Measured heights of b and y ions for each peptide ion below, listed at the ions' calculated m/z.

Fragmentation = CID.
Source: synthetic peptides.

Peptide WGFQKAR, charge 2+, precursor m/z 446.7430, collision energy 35
1) (718.367) 500 b6
2) (706.399) 999 y6
3) (649.378) 729 y5
4) (647.330) 70 b5
5) (519.235) 140 b4
6) (502.310) 779 y4
7) (391.176) 250 b3
8) (374.251) 509 y3
9) (359.687) 120 b6^2
10) (353.703) 909 y6^2
11) (325.193) 759 y5^2
12) (246.156) 509 y2
13) (244.108) 380 b2
14) (175.119) 260 y1

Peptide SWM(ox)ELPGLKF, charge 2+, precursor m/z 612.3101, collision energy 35
1) (1058.534) 40 b9
2) (950.502) 400 y8
3) (930.439) 639 b8
4) (817.355) 10 b7
5) (803.466) 230 y7
6) (760.333) 20 b6
7) (674.424) 90 y6
8) (663.281) 420 b5
9) (568.794) 190 y9^2
10) (561.340) 999 y5
11) (550.197) 160 b4
12) (529.771) 80 b9^2
13) (475.754) 100 y8^2
14) (464.287) 50 y4
15) (421.154) 30 b3
16) (407.265) 20 y3
17) (294.181) 350 y2
18) (274.119) 160 b2

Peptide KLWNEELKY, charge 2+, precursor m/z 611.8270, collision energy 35
1) (1094.552) 214 y8
2) (1041.573) 161 b8
3) (981.468) 250 y7
4) (913.478) 999 b7
5) (800.394) 410 b6
6) (795.388) 89 y6
7) (681.345) 36 y5
8) (671.351) 71 b5
9) (552.303) 54 y4
10) (542.309) 18 b4
11) (521.290) 446 b8^2
12) (428.266) 54 b3
13) (423.260) 232 y3
14) (398.198) 107 y6^2
15) (310.176) 161 y2
16) (242.186) 143 b2
17) (182.081) 36 y1

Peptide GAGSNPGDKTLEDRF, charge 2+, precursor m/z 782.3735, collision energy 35
1) (1291.628) 50 y11
2) (1242.560) 180 b13
3) (1177.585) 999 y10
4) (1127.533) 190 b12
5) (1080.532) 130 y9
6) (1023.511) 90 y8
7) (998.490) 60 b11
8) (908.484) 639 y7
9) (885.406) 50 b10
10) (753.863) 50 y14^2
11) (718.344) 350 y13^2
12) (699.834) 190 b14^2
13) (689.833) 90 y12^2
14) (679.341) 190 y5
15) (656.263) 180 b8
16) (646.318) 130 y11^2
17) (621.784) 40 b13^2
18) (589.296) 500 y10^2
19) (566.257) 160 y4
20) (564.270) 20 b12^2
21) (541.237) 40 b7
22) (512.259) 10 y8^2
23) (484.215) 10 b6
24) (454.745) 10 y7^2
25) (437.214) 290 y3
26) (387.162) 40 b5
27) (322.187) 280 y2
28) (273.119) 10 b4

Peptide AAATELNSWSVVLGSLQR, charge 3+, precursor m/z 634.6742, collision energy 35
1) (1231.679) 20 y11
2) (1229.616) 100 b12
3) (1130.548) 160 b11
4) (1031.479) 30 b10
5) (958.568) 40 y9
6) (944.447) 30 b9
7) (880.471) 330 y16^2
8) (871.536) 220 y8
9) (844.952) 290 y15^2
10) (794.428) 180 y14^2
11) (772.468) 150 y7
12) (758.368) 30 b8
13) (729.907) 300 y13^2
14) (673.399) 490 y6
15) (673.365) 40 y12^2
16) (671.336) 50 b7
17) (616.343) 360 y11^2
18) (572.827) 40 y10^2
19) (560.315) 999 y5
20) (557.293) 240 b6
21) (503.294) 100 y4
22) (479.788) 20 y9^2
23) (444.209) 80 b5
24) (436.272) 20 y8^2
25) (416.262) 60 y3
26) (386.737) 40 y7^2
27) (337.203) 30 y6^2
28) (315.166) 40 b4
29) (303.178) 30 y2
30) (214.119) 20 b3

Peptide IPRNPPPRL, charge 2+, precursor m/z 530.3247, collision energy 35
1) (693.404) 90 y6
2) (579.361) 170 y5
3) (578.341) 10 b5
4) (482.309) 40 y4
5) (481.288) 130 b4
6) (473.783) 999 y8^2
7) (464.777) 160 b8^2
8) (425.256) 80 y7^2
9) (386.727) 10 b7^2
10) (385.256) 10 y3
11) (367.245) 30 b3

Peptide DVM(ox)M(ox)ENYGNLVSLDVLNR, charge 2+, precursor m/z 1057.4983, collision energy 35
1) (1939.878) 30 b17
2) (1825.835) 40 b16
3) (1752.859) 20 y15
4) (1712.751) 60 b15
5) (1613.682) 40 b14
6) (1605.823) 20 y14
7) (1498.655) 80 b13
8) (1476.781) 60 y13
9) (1385.571) 40 b12
10) (1362.738) 110 y12
11) (1298.539) 320 b11
12) (1199.471) 410 b10
13) (1142.653) 70 y10
14) (1086.387) 30 b9
15) (1028.610) 140 y9
16) (999.985) 140 y17^2
17) (972.344) 50 b8
18) (950.451) 150 y16^2
19) (915.322) 380 b7
20) (876.933) 10 y15^2
21) (816.457) 999 y7
22) (752.259) 50 b6
23) (729.425) 120 y6
24) (638.216) 40 b5
25) (616.341) 300 y5
26) (509.173) 10 b4
27) (501.314) 100 y4
28) (402.246) 80 y3
29) (362.138) 10 b3

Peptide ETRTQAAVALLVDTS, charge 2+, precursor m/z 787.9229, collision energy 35
1) (1368.748) 27 b13
2) (1253.721) 96 b12
3) (1154.653) 246 b11
4) (1087.599) 27 y11
5) (1041.569) 342 b10
6) (959.541) 14 y10
7) (928.485) 150 b9
8) (888.504) 27 y9
9) (857.448) 260 b8
10) (817.467) 41 y8
11) (758.379) 137 b7
12) (735.402) 999 b14^2
13) (723.402) 41 y14^2
14) (718.398) 164 y7
15) (687.342) 82 b6
16) (684.878) 178 b13^2
17) (672.878) 82 y13^2
18) (647.361) 110 y6
19) (627.364) 315 b12^2
20) (616.305) 41 b5
21) (577.830) 274 b11^2
22) (534.277) 137 y5
23) (521.288) 123 b10^2
24) (488.246) 27 b4
25) (464.746) 41 b9^2
26) (429.227) 55 b8^2
27) (421.193) 41 y4
28) (322.124) 14 y3

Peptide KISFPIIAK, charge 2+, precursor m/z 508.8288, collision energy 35
1) (888.555) 629 y8
2) (870.545) 90 b8
3) (799.508) 90 b7
4) (775.471) 999 y7
5) (688.439) 90 y6
6) (686.424) 50 b6
7) (541.371) 130 y5
8) (476.287) 30 b4
9) (444.781) 20 y8^2
10) (331.234) 40 y3
11) (329.218) 10 b3
12) (242.186) 70 b2
13) (218.150) 50 y2

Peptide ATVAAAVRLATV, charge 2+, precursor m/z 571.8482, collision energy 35
1) (1025.610) 30 b11
2) (924.562) 999 b10
3) (871.536) 30 y9
4) (853.525) 90 b9
5) (800.499) 50 y8
6) (740.441) 140 b8
7) (729.462) 70 y7
8) (658.425) 70 y6
9) (584.340) 20 b7
10) (559.356) 120 y5
11) (536.330) 20 y11^2
12) (513.309) 559 b11^2
13) (485.806) 20 y10^2
14) (485.272) 70 b6
15) (462.785) 150 b10^2
16) (436.272) 20 y9^2
17) (427.266) 30 b9^2
18) (414.235) 20 b5
19) (403.255) 50 y4
20) (343.198) 40 b4
21) (329.716) 160 y6^2
22) (290.171) 20 y3
23) (272.160) 20 b3
24) (219.134) 230 y2
25) (173.092) 20 b2

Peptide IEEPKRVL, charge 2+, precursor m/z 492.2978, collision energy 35
1) (870.504) 74 y7
2) (852.494) 12 b7
3) (753.425) 25 b6
4) (741.462) 370 y6
5) (612.419) 999 y5
6) (515.366) 37 y4
7) (469.229) 74 b4
8) (435.756) 641 y7^2
9) (426.751) 358 b7^2
10) (387.271) 86 y3
11) (377.216) 49 b6^2
12) (372.177) 185 b3
13) (371.235) 62 y6^2
14) (306.713) 123 y5^2
15) (243.134) 395 b2
16) (231.170) 25 y2